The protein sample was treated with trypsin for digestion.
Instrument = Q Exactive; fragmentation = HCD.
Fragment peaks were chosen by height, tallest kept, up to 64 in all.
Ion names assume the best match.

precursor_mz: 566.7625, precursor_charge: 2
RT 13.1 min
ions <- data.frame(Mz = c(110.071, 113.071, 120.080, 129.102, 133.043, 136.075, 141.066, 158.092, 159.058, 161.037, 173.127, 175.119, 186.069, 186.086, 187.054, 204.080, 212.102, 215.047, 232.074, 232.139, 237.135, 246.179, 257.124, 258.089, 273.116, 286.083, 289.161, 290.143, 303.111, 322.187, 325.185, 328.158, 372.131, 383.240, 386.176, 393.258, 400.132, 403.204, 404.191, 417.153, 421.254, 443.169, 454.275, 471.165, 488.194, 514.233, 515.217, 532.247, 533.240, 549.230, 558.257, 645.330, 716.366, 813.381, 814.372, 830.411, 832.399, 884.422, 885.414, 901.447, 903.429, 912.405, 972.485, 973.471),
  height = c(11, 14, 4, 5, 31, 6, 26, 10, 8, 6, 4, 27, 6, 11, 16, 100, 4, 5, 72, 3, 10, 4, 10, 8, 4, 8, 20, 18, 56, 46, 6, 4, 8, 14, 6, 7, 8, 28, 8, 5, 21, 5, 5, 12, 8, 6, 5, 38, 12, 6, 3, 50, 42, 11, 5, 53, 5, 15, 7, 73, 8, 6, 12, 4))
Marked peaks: 175.119 = y1; 232.139 = y2; 289.161 = y3; 403.204 = y4; 532.247 = y5; 645.330 = y6; 716.366 = y7; 830.411 = y8; 901.447 = y9; 972.485 = y10; 232.074 = b2; 303.111 = b3; 417.153 = b4; 488.194 = b5; 158.092 = y1-NH3; 386.176 = y4-NH3; 514.233 = y5-H2O; 515.217 = y5-NH3; 813.381 = y8-NH3; 884.422 = y9-NH3; 400.132 = b4-NH3; 471.165 = b5-NH3; 133.043 = a1; 204.080 = a2; 186.086 = internal AN; 257.124 = internal AAN; 328.158 = internal AANA
First choice: C(cam)AANALENGGR
Confidence in the match: 99%
Elemental formula: C43H73N17O17S
Calculated mass: 1131.5091 Da
Mass error: +1.2 ppm
Matched intensity: 68%
Bond coverage: 10 of 10
Precursor neutral mass: 1131.510 Da
Order not fixed by the main ion series: none